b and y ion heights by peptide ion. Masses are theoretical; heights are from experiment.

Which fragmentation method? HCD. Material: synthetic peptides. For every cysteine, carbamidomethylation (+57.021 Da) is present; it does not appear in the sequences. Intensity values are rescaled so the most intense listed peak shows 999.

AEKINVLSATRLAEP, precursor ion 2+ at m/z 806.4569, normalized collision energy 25
116.071 / 97 [y1]
201.087 / 17 [b2]
245.113 / 19 [y2]
329.182 / 45 [b3]
429.234 / 7 [y4]
442.266 / 130 [b4]
556.309 / 36 [b5]
585.336 / 20 [y5]
592.343 / 18 [b11^2]
648.885 / 96 [b12^2]
655.377 / 120 [b6]
684.404 / 112 [b13^2]
686.383 / 38 [y6]
706.417 / 103 [y13^2]
748.925 / 999 [b14^2]
757.420 / 56 [y7]
768.461 / 71 [b7]
844.452 / 166 [y8]
855.493 / 24 [b8]
926.531 / 22 [b9]
957.536 / 193 [y9]
1027.578 / 9 [b10]
1056.605 / 61 [y10]
1170.648 / 184 [y11]
1183.679 / 17 [b11]
1283.732 / 80 [y12]
1296.763 / 14 [b12]
1367.801 / 52 [b13]

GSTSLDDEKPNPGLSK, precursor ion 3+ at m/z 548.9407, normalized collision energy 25
145.061 / 117 [b2]
147.113 / 58 [y1]
234.145 / 46 [y2]
246.108 / 12 [b3]
251.155 / 18 [y5^2]
333.140 / 35 [b4]
356.703 / 61 [y7^2]
420.751 / 42 [y8^2]
446.225 / 35 [b5]
485.272 / 192 [y9^2]
542.785 / 215 [y10^2]
600.299 / 935 [y11^2]
656.841 / 738 [y12^2]
700.357 / 999 [y13^2]
712.399 / 194 [y7]
750.881 / 540 [y14^2]

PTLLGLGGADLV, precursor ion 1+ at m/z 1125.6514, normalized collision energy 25
199.108 / 39 [b2]
231.170 / 9 [y2]
312.192 / 174 [b3]
346.197 / 9 [y3]
417.234 / 5 [y4]
425.276 / 188 [b4]
474.256 / 15 [y5]
482.297 / 308 [b5]
531.277 / 106 [y6]
595.381 / 743 [b6]
644.361 / 200 [y7]
652.403 / 214 [b7]
701.383 / 547 [y8]
709.424 / 164 [b8]
780.461 / 451 [b9]
814.467 / 270 [y9]
895.488 / 999 [b10]
927.551 / 156 [y10]
1008.572 / 732 [b11]
1028.599 / 25 [y11]

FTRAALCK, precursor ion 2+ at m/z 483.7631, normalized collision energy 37
147.113 / 397 [y1]
238.634 / 6 [b4^2]
249.123 / 40 [b2]
274.153 / 50 [b5^2]
307.143 / 446 [y2]
330.695 / 15 [b6^2]
359.705 / 7 [y6^2]
405.224 / 143 [b3]
410.229 / 30 [y7^2]
420.228 / 37 [y3]
476.262 / 88 [b4]
491.265 / 28 [y4]
547.299 / 705 [b5]
562.302 / 49 [y5]
660.383 / 999 [b6]
718.403 / 37 [y6]
819.451 / 75 [y7]
820.413 / 163 [b7]

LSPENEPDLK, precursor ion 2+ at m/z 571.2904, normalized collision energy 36
147.113 / 334 [y1]
201.123 / 251 [b2]
260.197 / 999 [y2]
298.176 / 13 [b3]
375.224 / 49 [y3]
427.219 / 8 [b4]
471.232 / 690 [y8^2]
472.277 / 860 [y4]
514.748 / 13 [y9^2]
541.262 / 13 [b5]
601.319 / 91 [y5]
670.304 / 10 [b6]
715.362 / 575 [y6]
767.357 / 66 [b7]
844.405 / 578 [y7]
941.457 / 464 [y8]
1028.490 / 67 [y9]

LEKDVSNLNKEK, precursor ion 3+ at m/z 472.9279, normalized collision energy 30
147.113 / 451 [y1]
243.134 / 349 [b2]
276.155 / 141 [y2]
316.192 / 88 [y5^2]
373.214 / 58 [y6^2]
393.703 / 51 [b7^2]
404.250 / 136 [y3]
416.730 / 128 [y7^2]
486.256 / 67 [b4]
518.293 / 456 [y4]
523.777 / 218 [y9^2]
585.324 / 139 [b5]
587.825 / 999 [y10^2]
631.377 / 188 [y5]
635.836 / 93 [b11^2]
652.346 / 627 [y11^2]
672.356 / 75 [b6]
745.420 / 92 [y6]
786.399 / 143 [b7]
832.452 / 194 [y7]
899.483 / 68 [b8]
931.521 / 95 [y8]
1046.548 / 123 [y9]

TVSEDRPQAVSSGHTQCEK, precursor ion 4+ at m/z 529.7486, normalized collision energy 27
147.113 / 9 [y1]
201.123 / 92 [b2]
276.155 / 1 [y2]
288.155 / 5 [b3]
401.679 / 13 [y6^2]
430.190 / 6 [y7^2]
436.186 / 5 [y3]
473.706 / 9 [y8^2]
517.222 / 19 [y9^2]
528.923 / 10 [y14^3]
564.245 / 6 [y4]
566.756 / 5 [y10^2]
567.265 / 51 [y15^3]
602.275 / 2 [y11^2]
610.280 / 37 [y16^3]
639.290 / 999 [y17^3]
665.292 / 25 [y5]
666.304 / 10 [y12^2]
672.313 / 21 [y18^3]
714.830 / 5 [y13^2]
785.379 / 7 [b7]
802.351 / 9 [y6]
850.394 / 7 [y15^2]
859.373 / 9 [y7]
946.405 / 8 [y8]
958.432 / 4 [y17^2]
1033.437 / 19 [y9]
1132.505 / 3 [y10]

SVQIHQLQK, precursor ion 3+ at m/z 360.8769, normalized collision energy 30
147.113 / 999 [y1]
187.108 / 398 [b2]
275.171 / 188 [y2]
315.166 / 46 [b3]
327.190 / 709 [y5^2]
383.732 / 155 [y6^2]
388.255 / 314 [y3]
447.761 / 60 [y7^2]
497.296 / 20 [y8^2]
516.314 / 399 [y4]
653.373 / 657 [y5]
766.457 / 155 [y6]

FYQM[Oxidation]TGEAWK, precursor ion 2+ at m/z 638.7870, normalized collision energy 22
147.113 / 276 [y1]
311.139 / 500 [b2]
333.192 / 200 [y2]
404.229 / 197 [y3]
419.692 / 7 [y7^2]
439.198 / 267 [b3]
483.721 / 999 [y8^2]
533.272 / 66 [y4]
565.253 / 510 [y9^2]
586.233 / 152 [b4]
590.293 / 271 [y5]
687.281 / 63 [b5]
691.341 / 329 [y6]
744.302 / 23 [b6]
838.376 / 532 [y7]
873.345 / 55 [b7]
944.382 / 83 [b8]
966.435 / 777 [y8]
1129.498 / 74 [y9]
1130.461 / 133 [b9]

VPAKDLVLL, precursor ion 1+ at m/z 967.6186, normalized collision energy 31
197.128 / 103 [b2]
268.166 / 117 [b3]
396.261 / 159 [b4]
511.287 / 321 [b5]
624.372 / 999 [b6]
700.460 / 78 [y6]
723.440 / 989 [b7]
836.524 / 488 [b8]
868.550 / 70 [y8]

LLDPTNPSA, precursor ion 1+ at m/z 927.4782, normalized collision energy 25
177.087 / 5 [y2]
227.175 / 5 [b2]
274.140 / 165 [y3]
342.202 / 60 [b3]
388.183 / 171 [y4]
439.255 / 26 [b4]
489.230 / 13 [y5]
540.303 / 81 [b5]
586.283 / 765 [y6]
654.346 / 999 [b6]
701.310 / 310 [y7]
751.398 / 102 [b7]
814.394 / 13 [y8]
838.430 / 94 [b8]

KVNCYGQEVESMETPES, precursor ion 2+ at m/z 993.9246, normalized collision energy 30
235.092 / 43 [y2]
332.145 / 999 [y3]
342.214 / 10 [b3]
433.193 / 177 [y4]
490.219 / 17 [b8^2]
502.244 / 14 [b4]
539.753 / 12 [b9^2]
562.235 / 9 [y5]
604.274 / 16 [b10^2]
647.790 / 35 [b11^2]
665.308 / 38 [b5]
722.329 / 11 [b6]
777.832 / 12 [b13^2]
828.356 / 12 [b14^2]
850.388 / 39 [b7]
979.430 / 85 [b8]
1078.499 / 88 [b9]
1207.541 / 84 [b10]
1294.573 / 42 [b11]
1425.614 / 25 [b12]
1554.656 / 15 [b13]